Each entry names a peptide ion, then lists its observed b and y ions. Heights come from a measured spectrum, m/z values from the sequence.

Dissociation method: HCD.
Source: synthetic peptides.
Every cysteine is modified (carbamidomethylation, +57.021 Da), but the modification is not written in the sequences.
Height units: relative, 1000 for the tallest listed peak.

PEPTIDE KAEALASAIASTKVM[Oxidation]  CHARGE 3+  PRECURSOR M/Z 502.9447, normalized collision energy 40
166.053; 543 y1
200.139; 93 b2
265.122; 552 y2
291.152; 21 y5(2+)
292.674; 37 b6(2+)
329.182; 118 b3
336.190; 50 b7(2+)
393.217; 562 y3
400.219; 396 b4
428.250; 39 b9(2+)
494.264; 505 y4
513.303; 574 b5
581.296; 994 y5
584.340; 458 b6
652.333; 884 y6
671.372; 478 b7
742.409; 1000 b8
765.417; 96 y7
855.493; 101 b9

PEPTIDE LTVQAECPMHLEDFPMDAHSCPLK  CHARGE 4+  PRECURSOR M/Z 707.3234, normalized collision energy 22
147.113; 33 y1
215.139; 307 b2
314.207; 33 b3
406.708; 60 y7(2+)
442.266; 113 b4
513.303; 49 b5
578.268; 70 y10(2+)
604.312; 42 y5
651.802; 168 y11(2+)
675.639; 146 y17(3+)
728.983; 225 y18(3+)
771.997; 404 y19(3+)
795.676; 1000 y20(3+)
838.362; 962 y21(3+)
871.385; 646 y22(3+)
905.067; 213 y23(3+)
927.435; 63 y8

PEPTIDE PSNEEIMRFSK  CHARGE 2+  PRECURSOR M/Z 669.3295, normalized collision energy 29
147.113; 276 y1
185.092; 427 b2
234.145; 262 y2
299.135; 264 b3
381.213; 130 y3
428.178; 377 b4
479.227; 150 b8(2+)
537.314; 274 y4
552.761; 150 b9(2+)
557.220; 345 b5
577.287; 545 y9(2+)
596.277; 203 b10(2+)
620.803; 1000 y10(2+)
668.355; 552 y5
670.304; 128 b6
781.439; 680 y6
910.482; 863 y7
957.446; 176 b8
1039.524; 474 y8
1104.514; 117 b9
1153.567; 675 y9
1191.546; 152 b10
1240.599; 880 y10

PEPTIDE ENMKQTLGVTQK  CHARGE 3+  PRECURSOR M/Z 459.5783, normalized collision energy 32
147.113; 252 y1
244.093; 84 b2
275.171; 188 y2
316.147; 9 b5(2+)
375.133; 38 b3
376.219; 514 y3
475.287; 104 y4
501.801; 26 y9(2+)
532.309; 1000 y5
624.342; 27 y11(2+)
631.287; 50 b5
645.393; 124 y6
732.334; 115 b6
874.499; 34 y8

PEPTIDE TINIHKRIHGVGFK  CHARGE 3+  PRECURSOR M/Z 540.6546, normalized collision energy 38
147.113; 1000 y1
215.139; 254 b2
254.150; 68 y5(2+)
294.181; 84 y2
329.182; 184 b3
351.203; 131 y3
450.271; 109 y4
507.293; 107 y5
557.336; 56 b9(2+)
589.849; 276 y10(2+)
703.412; 235 y12(2+)
1041.632; 56 y9

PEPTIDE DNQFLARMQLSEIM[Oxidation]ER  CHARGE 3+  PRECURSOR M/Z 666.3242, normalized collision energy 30
175.119; 76 y1
230.077; 277 b2
304.162; 19 y2
358.136; 306 b3
390.681; 24 y6(2+)
451.197; 99 y3
488.737; 59 b8(2+)
505.204; 131 b4
552.766; 23 b9(2+)
564.281; 155 y4
618.288; 18 b5
654.824; 216 y10(2+)
690.342; 685 y11(2+)
693.324; 135 y5
717.346; 58 b12(2+)
746.884; 894 y12(2+)
780.356; 379 y6
820.418; 1000 y13(2+)
845.426; 187 b7
884.448; 334 y14(2+)
893.440; 170 y7
976.467; 27 b8
1021.498; 56 y8
1104.526; 78 b9
1152.539; 22 y9

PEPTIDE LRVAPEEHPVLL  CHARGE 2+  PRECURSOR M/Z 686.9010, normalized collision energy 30
132.102; 7 y1
245.186; 96 y2
270.192; 23 b2
344.254; 8 y3
369.261; 8 b3
398.222; 6 b7(2+)
440.298; 39 b4
441.307; 272 y4
466.751; 703 b8(2+)
467.256; 222 y8(2+)
515.277; 286 b9(2+)
537.351; 5 b5
564.812; 1000 b10(2+)
578.366; 24 y5
621.354; 565 b11(2+)
630.359; 50 y11(2+)
666.393; 87 b6
707.409; 11 y6
795.436; 230 b7
932.495; 514 b8
933.504; 209 y8
1004.541; 9 y9
1103.609; 13 y10
1128.616; 10 b10

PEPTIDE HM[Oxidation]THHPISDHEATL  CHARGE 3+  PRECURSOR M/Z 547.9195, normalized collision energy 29
132.102; 168 y1
233.150; 799 y2
285.102; 182 b2
304.187; 71 y3
330.637; 1000 b5(2+)
379.164; 61 b6(2+)
435.706; 78 b7(2+)
491.746; 716 y9(2+)
523.208; 695 b4
536.735; 271 b9(2+)
560.275; 149 y10(2+)
605.265; 547 b10(2+)
660.267; 626 b5
669.786; 644 b11(2+)
705.304; 622 b12(2+)
752.846; 142 y13(2+)
755.828; 93 b13(2+)
772.347; 164 y7
885.431; 73 y8
982.484; 625 y9
1072.463; 123 b9

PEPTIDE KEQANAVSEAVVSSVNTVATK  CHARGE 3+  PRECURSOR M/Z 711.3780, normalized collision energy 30
147.113; 147 y1
248.160; 107 y2
258.145; 34 b2
286.145; 55 b5(2+)
319.198; 229 y3
321.664; 45 b6(2+)
371.198; 116 b7(2+)
386.203; 56 b3
414.714; 85 b8(2+)
418.266; 81 y4
453.748; 20 y9(2+)
457.241; 31 b4
479.235; 220 b9(2+)
503.282; 32 y10(2+)
514.754; 544 b10(2+)
519.314; 98 y5
564.288; 221 b11(2+)
571.283; 59 b5
613.822; 56 b12(2+)
633.357; 291 y6
642.321; 211 b6
657.338; 58 b13(2+)
732.425; 261 y7
741.389; 332 b7
819.457; 443 y8
828.421; 100 b8
906.489; 1000 y9
957.464; 248 b9
1005.557; 615 y10
1028.501; 610 b10
1104.626; 119 y11
1127.569; 384 b11
1175.663; 30 y12
1226.638; 36 b12

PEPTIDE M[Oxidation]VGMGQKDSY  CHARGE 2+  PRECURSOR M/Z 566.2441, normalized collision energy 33
182.081; 586 y1
247.111; 734 b2
269.113; 215 y2
304.133; 671 b3
384.140; 41 y3
435.173; 37 b4
512.235; 564 y4
640.294; 98 y5
697.315; 525 y6
828.356; 201 y7
863.375; 59 b8
885.377; 1000 y8
950.407; 54 b9
984.445; 133 y9

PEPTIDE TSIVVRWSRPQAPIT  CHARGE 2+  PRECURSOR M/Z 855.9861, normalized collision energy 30
120.066; 37 y1
189.087; 97 b2
233.150; 39 y2
302.171; 234 b3
330.202; 471 y3
401.239; 382 y4
500.308; 35 b5
543.314; 110 b9(2+)
626.351; 415 y6
655.870; 310 y11(2+)
656.409; 267 b6
691.389; 342 b12(2+)
705.404; 88 y12(2+)
739.915; 65 b13(2+)
761.946; 71 y13(2+)
782.452; 492 y7
796.457; 505 b14(2+)
805.462; 1000 y14(2+)
842.488; 49 b7
869.484; 148 y8
1055.563; 321 y9
1085.621; 230 b9

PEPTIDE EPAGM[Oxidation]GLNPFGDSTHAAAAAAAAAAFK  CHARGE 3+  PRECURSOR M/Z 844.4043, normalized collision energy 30
147.113; 108 y1
227.103; 28 b2
294.181; 232 y2
298.140; 10 b3
355.161; 6 b4
365.218; 149 y3
436.255; 116 y4
502.197; 12 b5
507.293; 67 y5
559.218; 7 b6
571.309; 103 y13(2+)
578.330; 78 y6
621.833; 30 y14(2+)
649.367; 75 y7
665.349; 50 y15(2+)
672.302; 44 b7
720.404; 103 y8
722.863; 45 y16(2+)
751.373; 205 y17(2+)
764.330; 21 b15(2+)
786.345; 53 b8
791.441; 128 y9
824.908; 97 y18(2+)
862.478; 149 y10
873.434; 1000 y19(2+)
906.404; 25 b19(2+)
930.455; 368 y20(2+)
933.515; 246 y11
941.923; 30 b20(2+)
977.442; 40 b21(2+)
986.997; 54 y21(2+)
1004.552; 203 y12
1015.508; 281 y22(2+)
1048.479; 9 b23(2+)
1117.537; 28 y24(2+)
1141.611; 95 y13
1153.055; 33 y25(2+)
1242.659; 26 y14
1329.691; 32 y15
1501.739; 36 y17
1745.861; 10 y19

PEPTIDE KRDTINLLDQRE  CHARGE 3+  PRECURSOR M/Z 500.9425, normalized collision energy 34
148.060; 1000 y1
274.127; 18 y4(2+)
304.162; 44 y2
307.685; 34 b5(2+)
330.669; 44 y5(2+)
387.211; 12 y6(2+)
421.248; 108 b7(2+)
432.220; 681 y3
477.790; 27 b8(2+)
501.278; 595 b4
535.304; 41 b9(2+)
547.247; 534 y4
599.333; 9 b10(2+)
614.362; 90 b5
660.331; 299 y5
686.863; 22 y11(2+)
841.489; 68 b7

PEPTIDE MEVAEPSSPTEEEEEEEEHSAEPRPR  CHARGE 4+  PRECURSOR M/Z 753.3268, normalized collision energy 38
175.119; 135 y1
261.090; 1000 b2
263.166; 167 y4(2+)
272.172; 157 y2
360.159; 311 b3
403.199; 24 y10(3+)
406.722; 49 y7(2+)
431.196; 106 b4
475.252; 119 y8(2+)
525.326; 456 y4
539.773; 95 y9(2+)
560.238; 54 b5
604.294; 93 y10(2+)
668.816; 109 y11(2+)
725.405; 28 y6
727.317; 99 y18(3+)
733.337; 161 y12(2+)
797.858; 160 y13(2+)
812.437; 65 y7
862.380; 169 y14(2+)
926.901; 243 y15(2+)
949.496; 107 y8
991.422; 229 y16(2+)
1041.946; 253 y17(2+)
1078.539; 49 y9
1090.472; 372 y18(2+)
1133.988; 144 y19(2+)
1177.504; 224 y20(2+)
1207.581; 42 y10
1226.031; 109 y21(2+)